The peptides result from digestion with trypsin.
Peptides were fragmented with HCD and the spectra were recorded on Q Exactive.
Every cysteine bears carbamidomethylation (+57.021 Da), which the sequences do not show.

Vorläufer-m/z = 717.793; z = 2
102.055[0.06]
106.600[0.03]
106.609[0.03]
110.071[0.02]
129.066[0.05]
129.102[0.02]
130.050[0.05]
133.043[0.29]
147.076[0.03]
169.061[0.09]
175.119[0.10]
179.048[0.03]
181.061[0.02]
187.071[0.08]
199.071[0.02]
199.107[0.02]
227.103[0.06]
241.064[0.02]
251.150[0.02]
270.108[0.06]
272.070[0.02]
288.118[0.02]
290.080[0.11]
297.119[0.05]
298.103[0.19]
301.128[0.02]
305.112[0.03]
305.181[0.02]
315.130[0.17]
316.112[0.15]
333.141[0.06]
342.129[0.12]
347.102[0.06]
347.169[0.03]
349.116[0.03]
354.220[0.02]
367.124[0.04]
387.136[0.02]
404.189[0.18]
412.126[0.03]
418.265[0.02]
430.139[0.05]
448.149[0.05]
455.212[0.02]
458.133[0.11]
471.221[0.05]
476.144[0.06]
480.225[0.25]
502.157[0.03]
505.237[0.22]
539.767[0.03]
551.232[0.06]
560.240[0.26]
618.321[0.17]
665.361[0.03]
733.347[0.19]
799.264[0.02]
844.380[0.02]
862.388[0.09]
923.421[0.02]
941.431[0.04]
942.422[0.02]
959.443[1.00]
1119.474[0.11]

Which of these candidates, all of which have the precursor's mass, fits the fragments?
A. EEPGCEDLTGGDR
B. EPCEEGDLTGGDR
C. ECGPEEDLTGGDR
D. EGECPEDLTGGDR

EGECPEDLTGGDR, choice D. Matched fragment ions of the b and y series: 7 for A, 8 for B, 9 for C and 14 for D.

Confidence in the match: 0.99
Peaks accounted for: 175.119: y_1 +R, 347.169: y_3 +GD, 404.189: y_4 +G, 505.237: y_5 +T, 618.321: y_6 +L, 733.347: y_7 +D, 862.388: y_8 +E, 959.443: y_9 +P, 480.225: y_9²⁺, 1119.474: y_10 +C, 560.240: y_10²⁺, 187.071: b_2 +EG, 316.112: b_3 +E, 476.144: b_4 +C, 844.380: y_8-H2O, 941.431: y_9-H2O, 942.422: y_9-NH3, 471.221: y_9-H2O²⁺, 551.232: y_10-H2O²⁺, 169.061: b_2-H2O, 298.103: b_3-H2O, 458.133: b_4-H2O, 102.055: a_1, 288.118: a_3, 448.149: a_4, 199.107: int. PE-CO, 227.103: int. PE, 272.070: int. EC-H2O, 290.080: int. EC, 342.129: int. PED, 347.102: int. GEC, 387.136: int. ECP, 455.212: int. PEDL, 502.157: int. CPED, 133.043: imm C(cam)